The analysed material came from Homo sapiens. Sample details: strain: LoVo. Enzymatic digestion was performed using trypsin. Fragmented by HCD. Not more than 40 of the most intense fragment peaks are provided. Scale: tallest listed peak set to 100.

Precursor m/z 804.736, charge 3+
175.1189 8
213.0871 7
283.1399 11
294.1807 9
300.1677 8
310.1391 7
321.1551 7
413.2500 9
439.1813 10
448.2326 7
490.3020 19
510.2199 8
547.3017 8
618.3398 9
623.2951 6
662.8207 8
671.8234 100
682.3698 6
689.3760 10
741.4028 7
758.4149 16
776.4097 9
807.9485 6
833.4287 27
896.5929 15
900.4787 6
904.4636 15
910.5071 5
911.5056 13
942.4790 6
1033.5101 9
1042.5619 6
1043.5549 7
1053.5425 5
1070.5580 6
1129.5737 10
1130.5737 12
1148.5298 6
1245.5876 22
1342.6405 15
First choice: (+43.01)-KQIWTLEQPPDEAGSAAVC(+57.02)LR (prob. 99%)
Calculated mass: 2411.1903 Da
Share of listed intensity explained: 71%
Bonds covered: 14 of 20
Source protein: Fascin (FSCN1, Q16658)
Measured neutral mass: 2411.186 Da
Residues the ladder does not order: K1-Q2, W4-Q8, C19-L20
Peak annotations:
y1	175.1189
internal PD	213.0871
b2-NH3	283.1399
b2	300.1677
internal PPD	310.1391
b3	413.2500
internal PPDE	439.1813
y3	448.2326
internal PPDEA	510.2199
y4	547.3017
y5	618.3398
y12(2+)	623.2951
y13-H2O(2+)	662.8207
y13(2+)	671.8234
b5-H2O	682.3698
y6	689.3760
y7	776.4097
y8	833.4287
y9	904.4636
y10	1033.5101
a8	1042.5619
b8-NH3	1053.5425
b8	1070.5580
y11	1148.5298
y12	1245.5876
y13	1342.6405